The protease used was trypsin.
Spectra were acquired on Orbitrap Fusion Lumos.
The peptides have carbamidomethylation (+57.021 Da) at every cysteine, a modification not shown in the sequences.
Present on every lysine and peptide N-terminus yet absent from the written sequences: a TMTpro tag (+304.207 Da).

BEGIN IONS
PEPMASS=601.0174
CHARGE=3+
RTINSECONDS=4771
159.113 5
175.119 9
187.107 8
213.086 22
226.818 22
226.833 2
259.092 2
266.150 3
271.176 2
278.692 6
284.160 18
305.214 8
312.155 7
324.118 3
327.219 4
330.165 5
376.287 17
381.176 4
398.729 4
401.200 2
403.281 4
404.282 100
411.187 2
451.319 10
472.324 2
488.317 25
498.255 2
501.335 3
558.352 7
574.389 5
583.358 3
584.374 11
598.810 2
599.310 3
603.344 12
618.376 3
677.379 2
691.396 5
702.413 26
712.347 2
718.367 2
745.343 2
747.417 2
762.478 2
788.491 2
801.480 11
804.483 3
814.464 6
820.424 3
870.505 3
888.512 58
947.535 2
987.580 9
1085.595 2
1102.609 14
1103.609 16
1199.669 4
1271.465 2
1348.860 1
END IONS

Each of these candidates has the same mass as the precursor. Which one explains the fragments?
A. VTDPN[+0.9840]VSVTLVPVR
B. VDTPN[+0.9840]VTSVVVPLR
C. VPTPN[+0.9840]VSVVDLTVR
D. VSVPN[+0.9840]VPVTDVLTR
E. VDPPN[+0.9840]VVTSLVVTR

C
The counts of b and y ions that match are 2 for A, 2 for B, 12 for C, 4 for D and 2 for E.

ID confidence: confident, 98%
Peaks accounted for: internal-VS-CO at 159.113 | y1 at 175.119 | internal-VS at 187.107 | internal-PN[+0.9840] at 213.086 | cleaved tag at 305.214 | internal-PN[+0.9840]V at 312.155 | internal-DLT at 330.165 | a1 at 376.287 | internal-N[+0.9840]VSV at 401.200 | b1 at 404.282 | internal-PTPN[+0.9840] at 411.187 | y4 at 488.317 | internal-PN[+0.9840]VSV at 498.255 | b2 at 501.335 | a3 at 574.389 | b3-H2O at 584.374 | y5 at 603.344 | y6 at 702.413 | y7 at 801.480 | b5 at 814.464 | y8-H2O at 870.505 | y8 at 888.512 | y9 at 987.580 | y10 at 1102.609 | y10 iso1 at 1103.609 | y11 at 1199.669